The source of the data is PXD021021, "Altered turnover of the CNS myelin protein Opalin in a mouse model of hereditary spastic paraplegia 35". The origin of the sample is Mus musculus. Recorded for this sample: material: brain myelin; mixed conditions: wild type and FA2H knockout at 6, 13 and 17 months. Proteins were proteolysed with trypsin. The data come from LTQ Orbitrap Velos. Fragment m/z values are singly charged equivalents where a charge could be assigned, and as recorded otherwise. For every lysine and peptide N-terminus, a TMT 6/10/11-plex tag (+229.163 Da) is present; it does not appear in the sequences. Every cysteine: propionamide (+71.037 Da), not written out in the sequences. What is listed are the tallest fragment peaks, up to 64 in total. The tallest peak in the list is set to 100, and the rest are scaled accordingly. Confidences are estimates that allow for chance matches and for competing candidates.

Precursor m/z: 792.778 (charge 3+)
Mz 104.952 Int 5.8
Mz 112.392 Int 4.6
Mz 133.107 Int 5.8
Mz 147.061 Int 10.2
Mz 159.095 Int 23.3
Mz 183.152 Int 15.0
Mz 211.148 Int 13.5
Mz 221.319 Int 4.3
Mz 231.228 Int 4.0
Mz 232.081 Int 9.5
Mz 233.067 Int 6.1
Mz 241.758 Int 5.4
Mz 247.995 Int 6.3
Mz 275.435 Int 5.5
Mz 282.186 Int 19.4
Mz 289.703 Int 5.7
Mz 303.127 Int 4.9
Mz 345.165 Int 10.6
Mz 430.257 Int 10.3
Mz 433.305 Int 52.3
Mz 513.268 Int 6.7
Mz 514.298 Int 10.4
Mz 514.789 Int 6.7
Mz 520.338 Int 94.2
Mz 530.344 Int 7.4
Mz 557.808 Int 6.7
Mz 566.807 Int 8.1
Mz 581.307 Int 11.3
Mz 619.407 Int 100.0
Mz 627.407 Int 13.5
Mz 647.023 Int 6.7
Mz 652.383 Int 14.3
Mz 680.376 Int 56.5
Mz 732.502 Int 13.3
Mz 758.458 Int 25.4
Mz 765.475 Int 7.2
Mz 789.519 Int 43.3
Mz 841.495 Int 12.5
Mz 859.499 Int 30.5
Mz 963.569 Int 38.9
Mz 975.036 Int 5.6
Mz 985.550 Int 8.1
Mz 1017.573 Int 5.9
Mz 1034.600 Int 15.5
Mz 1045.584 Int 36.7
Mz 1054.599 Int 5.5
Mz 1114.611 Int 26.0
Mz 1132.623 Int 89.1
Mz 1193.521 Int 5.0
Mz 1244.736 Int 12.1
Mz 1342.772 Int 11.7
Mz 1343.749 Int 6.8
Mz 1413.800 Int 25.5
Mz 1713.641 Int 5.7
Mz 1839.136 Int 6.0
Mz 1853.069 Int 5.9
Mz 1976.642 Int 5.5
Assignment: IGVGAMTWSPLACGIVSGK
Estimated probability: 99%
Mods: only the fixed ones
Monoisotopic mass: 2375.3111 Da
Neutral mass: 2375.312 Da
Residues whose order the peaks leave open: I1-A5, P10-L11, G18-K19
Peak assignments:
y2	433.305
y3	520.338
y4	619.407
y5	732.502
y6	789.519
y7	963.569
y8	1034.600
y10	1244.736
b5	627.407
b6	758.458
b7	859.499
b8	1045.584
b9	1132.623
b11	1342.772
b12	1413.800
y8-NH3	1017.573
b7-H2O	841.495
b9-H2O	1114.611
PL-CO internal	183.152
PL internal	211.148
CG internal	232.081
PLA internal	282.186
CGI internal	345.165
immonium W	159.095